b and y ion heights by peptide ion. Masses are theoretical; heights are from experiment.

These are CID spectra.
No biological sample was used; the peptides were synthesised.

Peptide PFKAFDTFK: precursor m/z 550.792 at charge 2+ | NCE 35
222.634 1 b4++
245.128 22 b2+
294.181 4 y2+
296.168 1 b5++
329.166 1 y5++
353.682 1 b6++
373.223 16 b3+
395.229 48 y3+
404.205 1 b7++
428.732 21 y7++
444.261 15 b4+
477.740 3 b8++
502.266 33 y8++
510.256 11 y4+
591.329 7 b5+
657.324 33 y5+
706.356 46 b6+
728.361 88 y6+
807.404 4 b7+
856.456 100 y7+
954.472 15 b8+
1003.525 14 y8+

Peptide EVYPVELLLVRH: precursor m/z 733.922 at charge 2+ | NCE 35
229.118 4 b2+
312.178 19 y2+
392.182 3 b3+
411.246 17 y3+
440.274 2 y7++
489.234 5 b4+
489.808 5 y8++
524.330 32 y4+
538.335 100 y9++
588.303 1 b5+
619.866 99 y10++
637.414 24 y5+
656.387 2 b11++
669.401 5 y11++
717.345 3 b6+
750.498 20 y6+
830.429 4 b7+
879.541 25 y7+
943.513 7 b8+
978.609 7 y8+
1056.598 6 b9+
1075.662 63 y9+
1155.666 5 b10+
1238.726 7 y10+
1311.767 19 b11+

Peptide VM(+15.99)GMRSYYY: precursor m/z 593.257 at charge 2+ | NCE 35
182.081 17 y1+
247.111 12 b2+
296.141 1 b5++
304.133 4 b3+
339.657 1 b6++
345.145 46 y2+
376.174 1 y5++
421.188 14 b7++
435.173 3 b4+
502.720 100 b8++
508.208 2 y3+
543.723 11 y8++
595.240 1 y4+
678.306 6 b6+
751.341 8 y5+
841.370 79 b7+
882.381 3 y6+
939.403 70 y7+
1004.433 69 b8+
1086.438 5 y8+

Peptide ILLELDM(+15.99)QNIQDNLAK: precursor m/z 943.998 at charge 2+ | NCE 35
331.234 10 y3+
340.259 5 b3+
445.277 24 y4+
458.248 1 y8++
469.302 27 b4+
522.278 1 y9++
560.304 49 y5+
582.386 16 b5+
653.309 4 y11++
688.362 100 y6+
697.413 19 b6+
709.851 8 y12++
774.372 14 y13++
801.446 39 y7+
830.914 79 y14++
844.448 19 b7+
915.489 69 y8+
972.507 28 b8+
1043.548 32 y9+
1086.550 22 b9+
1190.583 45 y10+
1199.634 76 b10+
1305.610 78 y11+
1327.693 31 b11+
1418.694 52 y12+
1442.720 23 b12+
1547.737 19 y13+
1556.762 10 b13+
1660.821 4 y14+
1669.847 24 b14+
1740.884 10 b15+